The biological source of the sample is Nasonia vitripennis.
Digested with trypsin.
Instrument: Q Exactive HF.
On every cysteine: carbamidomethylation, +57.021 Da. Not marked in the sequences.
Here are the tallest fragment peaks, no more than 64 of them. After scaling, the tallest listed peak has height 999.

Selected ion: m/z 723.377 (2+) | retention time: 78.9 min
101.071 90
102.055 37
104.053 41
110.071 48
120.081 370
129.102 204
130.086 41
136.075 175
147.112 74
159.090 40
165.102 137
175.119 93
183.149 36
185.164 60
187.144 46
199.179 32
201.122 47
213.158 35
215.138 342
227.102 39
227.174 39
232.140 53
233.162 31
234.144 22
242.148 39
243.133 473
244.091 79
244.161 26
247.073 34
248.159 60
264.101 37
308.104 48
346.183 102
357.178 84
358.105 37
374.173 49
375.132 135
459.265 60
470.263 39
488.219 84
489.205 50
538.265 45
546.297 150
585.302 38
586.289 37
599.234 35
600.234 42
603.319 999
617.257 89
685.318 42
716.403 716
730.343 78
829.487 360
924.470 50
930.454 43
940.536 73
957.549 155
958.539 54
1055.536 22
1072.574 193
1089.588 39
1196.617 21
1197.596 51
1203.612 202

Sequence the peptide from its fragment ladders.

The precursor, m/z 723.377 with charge state 2+, has neutral mass 1444.739 Da.

The y series is read from the C-terminus and starts from water plus a proton (19.018):
y1 175.119: +156.101 = R
y2 232.140: +57.021 = G
y3 346.183: +114.043 = N
y4 459.265: +113.082 = L/I
y5 546.297: +87.032 = S
y6 603.319: +57.022 = G
y7 716.403: +113.084 = L/I
y8 829.487: +113.084 = L/I
y9 957.549: +128.062 = Q
y10 1072.574: +115.025 = D
y11 1203.612: +131.038 = M
The gap from the last y ion to the whole peptide (MH+) is 242.13, which corresponds to tentatively E + L/I, or K + N, order unknown

Here is the b series, read from the N-terminus and starting from a proton (1.007):
b2 243.133: +242.126 = tentatively E + L/I, or K + N, order unknown
b3 374.173: +131.040 = M
b4 489.205: +115.032 = D
b5 617.257: +128.052 = Q
b6 730.343: +113.086 = L/I

What the steps support is [gap 242.126]MDQLLGSLNGR; they leave the rest open. I and L are not distinguished.

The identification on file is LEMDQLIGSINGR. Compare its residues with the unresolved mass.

Gap 242.126 -> LE (242.127)
The peptide's calculated mass is 1444.734 Da.

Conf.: confident
Annotation: 101.071 is imm(Q), 102.055 is imm(E), 104.053 is imm(M), 175.119 is y1, 199.179 is int LI-CO, 201.122 is int SI, 215.138 is a2, 227.174 is int LI, 232.140 is y2, 242.148 is int QL, 243.133 is b2, 244.091 is int DQ, 247.073 is int MD, 346.183 is y3, 357.178 is int DQL, 374.173 is b3, 375.132 is int MDQ, 459.265 is y4, 470.263 is int DQLI, 488.219 is int MDQL, 489.205 is b4, 546.297 is y5, 585.302 is y6-H2O, 586.289 is y6-NH3, 600.234 is b5-NH3, 603.319 is y6, 617.257 is b5, 716.403 is y7, 730.343 is b6, 829.487 is y8, 957.549 is y9, 1055.536 is y10-NH3, 1072.574 is y10, 1203.612 is y11